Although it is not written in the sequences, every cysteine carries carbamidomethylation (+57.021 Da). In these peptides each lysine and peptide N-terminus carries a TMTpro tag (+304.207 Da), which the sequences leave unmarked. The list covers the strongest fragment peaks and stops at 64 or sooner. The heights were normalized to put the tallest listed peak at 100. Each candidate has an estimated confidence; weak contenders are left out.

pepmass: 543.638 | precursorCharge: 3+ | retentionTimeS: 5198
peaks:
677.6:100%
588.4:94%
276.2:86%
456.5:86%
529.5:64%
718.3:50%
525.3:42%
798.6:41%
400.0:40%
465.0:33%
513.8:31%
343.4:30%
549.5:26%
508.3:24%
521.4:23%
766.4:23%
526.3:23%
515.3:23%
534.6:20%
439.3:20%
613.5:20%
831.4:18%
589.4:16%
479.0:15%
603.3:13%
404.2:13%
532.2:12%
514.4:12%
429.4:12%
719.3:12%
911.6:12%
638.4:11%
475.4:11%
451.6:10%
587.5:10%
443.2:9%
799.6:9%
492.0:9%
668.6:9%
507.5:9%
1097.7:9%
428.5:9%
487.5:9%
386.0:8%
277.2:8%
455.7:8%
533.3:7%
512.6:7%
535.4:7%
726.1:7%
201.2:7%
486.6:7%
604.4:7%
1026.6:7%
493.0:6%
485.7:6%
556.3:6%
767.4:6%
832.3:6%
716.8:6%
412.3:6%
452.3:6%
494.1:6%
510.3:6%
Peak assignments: 276.2 is y2 +PC | 404.2 is y3 +Q | 532.2 is y4 +Q | 603.3 is y5 +A | 718.3 is y6 +D | 831.4 is y7 +L | 475.4 is b2 +AV | 588.4 is b3 +L | 343.4 is b4^2+ +P | 798.6 is b5 +L | 400.0 is b5^2+ | 911.6 is b6 +L | 456.5 is b6^2+ | 1026.6 is b7 +D | 513.8 is b7^2+ | 1097.7 is b8 +A | 549.5 is b8^2+ | 613.5 is b9^2+ +Q | 677.6 is b10^2+ +Q | 726.1 is b11^2+ +P | 668.6 is b10-18^2+ | 589.4 is b3 M+1 | 719.3 is y6 M+1 | 799.6 is b5 M+1 | 832.3 is y7 M+1
Best candidate: AVLPLLDAQQPC
P(correct): 0.99
Mods: only the fixed ones
Elemental formula: C66[13C]7H122N16[15N]2O21S
Theoretical neutral mass: 1627.8928 Da
Share of listed intensity explained: 59%
Bonds covered: 10 of 11
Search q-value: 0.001
Protein's organism: Homo sapiens
Observed mass: 1627.892 Da
Residues the ladder does not order: A1-V2

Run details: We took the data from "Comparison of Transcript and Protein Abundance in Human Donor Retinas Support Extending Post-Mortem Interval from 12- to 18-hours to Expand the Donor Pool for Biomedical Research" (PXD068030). Species: Homo sapiens. Experimental condition: material: retina (macular punch inferior to fovea); mixed in multiplex: post-mortem interval 12 h and 18 h, 7 donors; fraction: high pH fraction 27% acetonitrile. Digested with trypsin. Note that the data were acquired on Orbitrap Eclipse with CID fragmentation. The fragment scans are low resolution (about ±0.5 m/z).